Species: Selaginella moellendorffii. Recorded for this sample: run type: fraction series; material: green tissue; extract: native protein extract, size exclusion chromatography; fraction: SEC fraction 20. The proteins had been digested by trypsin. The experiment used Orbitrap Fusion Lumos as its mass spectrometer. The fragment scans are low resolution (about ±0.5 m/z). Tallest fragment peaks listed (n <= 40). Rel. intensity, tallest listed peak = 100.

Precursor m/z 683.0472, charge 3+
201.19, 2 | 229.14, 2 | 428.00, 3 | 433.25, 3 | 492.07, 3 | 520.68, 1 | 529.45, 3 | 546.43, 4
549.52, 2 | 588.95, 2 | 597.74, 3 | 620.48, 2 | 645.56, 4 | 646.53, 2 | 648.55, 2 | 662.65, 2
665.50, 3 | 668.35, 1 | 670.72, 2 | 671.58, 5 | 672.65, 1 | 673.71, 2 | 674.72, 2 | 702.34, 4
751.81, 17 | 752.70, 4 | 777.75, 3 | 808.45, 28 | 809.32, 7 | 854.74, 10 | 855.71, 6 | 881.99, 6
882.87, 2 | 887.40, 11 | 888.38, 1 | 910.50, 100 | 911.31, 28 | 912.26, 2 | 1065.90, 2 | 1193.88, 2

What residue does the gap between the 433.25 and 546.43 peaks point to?
The step is 113.18; leucine or isoleucine (L/I) has residue mass 113.08 and matches it.

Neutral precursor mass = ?
By the relation M = (m/z − 1.00728) × 3, M is 2046.120 Da.

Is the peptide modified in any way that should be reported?
Modifications to report: none.

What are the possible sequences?
DIGFIVYSIGKPLDPWVK
Chance of being right: 0.99

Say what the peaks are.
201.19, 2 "unknown" | 229.14, 2 "b2" | 428.00, 3 "y7^2" | 433.25, 3 "b4" | 492.07, 3 "y8^2" | 520.68, 1 "unknown" | 529.45, 3 "y4" | 546.43, 4 "b5"
549.52, 2 "unknown" | 588.95, 2 "unknown" | 597.74, 3 "b11^2" | 620.48, 2 "unknown" | 645.56, 4 "b6" | 646.53, 2 "b6 M+1" | 648.55, 2 "unknown" | 662.65, 2 "unknown"
665.50, 3 "unknown" | 668.35, 1 "unknown" | 670.72, 2 "unknown" | 671.58, 5 "unknown" | 672.65, 1 "unknown" | 673.71, 2 "unknown" | 674.72, 2 "unknown" | 702.34, 4 "unknown"
751.81, 17 "y13^2" | 752.70, 4 "unknown" | 777.75, 3 "unknown" | 808.45, 28 "b7 or y14^2" | 809.32, 7 "unknown" | 854.74, 10 "y7" | 855.71, 6 "y7 M+1" | 881.99, 6 "y15^2"
882.87, 2 "unknown" | 887.40, 11 "unknown" | 888.38, 1 "unknown" | 910.50, 100 "y16^2" | 911.31, 28 "unknown" | 912.26, 2 "unknown" | 1065.90, 2 "unknown" | 1193.88, 2 "b11"

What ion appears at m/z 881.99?
m/z: 881.99 | Ion: y15^2 | Description: the last 15 residues (FIVYSIGKPLDPWVK), charge 2+

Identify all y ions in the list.
y4, y7, y8, y13, y15 and y16.